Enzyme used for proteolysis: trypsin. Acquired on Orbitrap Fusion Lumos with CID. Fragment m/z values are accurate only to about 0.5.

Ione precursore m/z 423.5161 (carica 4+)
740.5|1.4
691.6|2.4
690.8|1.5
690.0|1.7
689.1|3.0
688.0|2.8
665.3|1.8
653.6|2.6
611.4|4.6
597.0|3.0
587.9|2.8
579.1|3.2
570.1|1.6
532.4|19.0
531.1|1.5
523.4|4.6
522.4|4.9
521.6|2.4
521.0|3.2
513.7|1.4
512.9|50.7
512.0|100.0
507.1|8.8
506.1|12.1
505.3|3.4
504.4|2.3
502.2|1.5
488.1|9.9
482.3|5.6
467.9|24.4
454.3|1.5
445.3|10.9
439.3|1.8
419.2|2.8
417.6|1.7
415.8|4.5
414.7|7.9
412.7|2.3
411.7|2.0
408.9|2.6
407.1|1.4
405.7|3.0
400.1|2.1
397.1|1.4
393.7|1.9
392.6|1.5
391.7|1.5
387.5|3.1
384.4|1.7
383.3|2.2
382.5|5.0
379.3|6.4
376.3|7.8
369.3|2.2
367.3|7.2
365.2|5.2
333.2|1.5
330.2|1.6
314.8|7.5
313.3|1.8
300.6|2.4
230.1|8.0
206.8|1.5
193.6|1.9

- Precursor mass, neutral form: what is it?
  1690.035 Da. Working: subtract the proton mass 1.00728 from the m/z, then multiply by 4.

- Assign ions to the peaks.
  {"376.3": "y1", "379.3": "b4++", "467.9": "y4++", "482.3": "b2-NH3", "532.4": "y5++", "597.0": "y6++", "611.4": "b3-NH3", "653.6": "y7++"}

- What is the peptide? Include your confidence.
  [TMT6plex]-RLEESNK[TMT6plex]K[TMT6plex]
How sure: 0.99
Close rivals: none found

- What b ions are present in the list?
  b4.